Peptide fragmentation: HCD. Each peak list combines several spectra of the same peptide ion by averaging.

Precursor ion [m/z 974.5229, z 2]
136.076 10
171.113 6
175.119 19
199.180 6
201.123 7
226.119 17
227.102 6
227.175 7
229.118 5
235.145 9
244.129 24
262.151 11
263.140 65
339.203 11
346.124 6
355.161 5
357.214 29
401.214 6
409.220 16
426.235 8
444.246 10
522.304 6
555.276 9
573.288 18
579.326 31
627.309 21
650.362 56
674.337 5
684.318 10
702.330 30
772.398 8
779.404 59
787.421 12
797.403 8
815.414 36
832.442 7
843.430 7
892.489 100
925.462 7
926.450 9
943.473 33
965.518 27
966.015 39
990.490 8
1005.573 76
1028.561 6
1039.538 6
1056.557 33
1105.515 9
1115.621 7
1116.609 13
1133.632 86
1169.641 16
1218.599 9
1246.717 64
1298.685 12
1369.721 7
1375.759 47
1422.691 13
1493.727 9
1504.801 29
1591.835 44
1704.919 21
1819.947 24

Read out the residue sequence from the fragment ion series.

Precursor m/z 974.5229, charge 2+, neutral mass 1947.031 Da.

y fragments, read from the C-terminus, starting with one water and one proton (19.018):
y1 175.119: +156.101 = R
y2 262.151: +87.032 = S
y3 409.220: +147.069 = F
y4 522.304: +113.084 = L/I
y5 579.326: +57.022 = G
y6 650.362: +71.036 = A
y7 779.404: +129.042 = E
y8 892.489: +113.085 = L/I
y9 1005.573: +113.084 = L/I
y10 1133.632: +128.059 = Q
y11 1246.717: +113.085 = L/I
y12 1375.759: +129.042 = E
y13 1504.801: +129.042 = E
y14 1591.835: +87.034 = S
y15 1704.919: +113.084 = L/I
y16 1819.947: +115.028 = D
Difference between MH+ and the last y ion: 128.09 = K

b ladder as read from the N-terminus, with a proton (1.007) as the base:
b2 244.129: +243.122 = maybe D + K, or R + S; order not shown
b3 357.214: +113.085 = L/I
b4 444.246: +87.032 = S
b5 573.288: +129.042 = E
b6 702.330: +129.042 = E
b7 815.414: +113.084 = L/I
b8 943.473: +128.059 = Q
b9 1056.557: +113.084 = L/I
b10 1169.641: +113.084 = L/I
b11 1298.685: +129.044 = E
b12 1369.721: +71.036 = A

The matching peptide is KDLSEELQILEAGLFSR; 1947.031 Da is its calculated mass. These steps cannot tell L from I.

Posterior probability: 99%
Interpreted peaks:
171.11  int. GL
175.12  y(1)
199.18  int. IL-CO
201.12  int. LS
226.12  b(2)-H2O
227.10  b(2)-NH3
227.18  int. IL
229.12  int. DL
244.13  b(2)
262.15  y(2)
339.20  b(3)-H2O
346.12  int. SEE
357.21  b(3)
409.22  y(3)
426.24  b(4)-H2O
444.25  b(4)
522.30  y(4)
555.28  b(5)-H2O
573.29  b(5)
579.33  y(5)
650.36  y(6)
674.34  a(6)
684.32  b(6)-H2O
702.33  b(6)
779.40  y(7)
787.42  y(14)-H2O 2+
797.40  b(7)-H2O
815.41  b(7)
892.49  y(8)
925.46  b(8)-H2O
926.45  b(8)-NH3
943.47  b(8)
965.52  prec-H2O 2+
966.02  prec-NH3 2+
1005.57  y(9)
1028.56  a(9)
1039.54  b(9)-NH3
1056.56  b(9)
1115.62  y(10)-H2O
1116.61  y(10)-NH3
1133.63  y(10)
1169.64  b(10)
1246.72  y(11)
1298.69  b(11)
1369.72  b(12)
1375.76  y(12)
1504.80  y(13)
1591.84  y(14)
1704.92  y(15)
1819.95  y(16)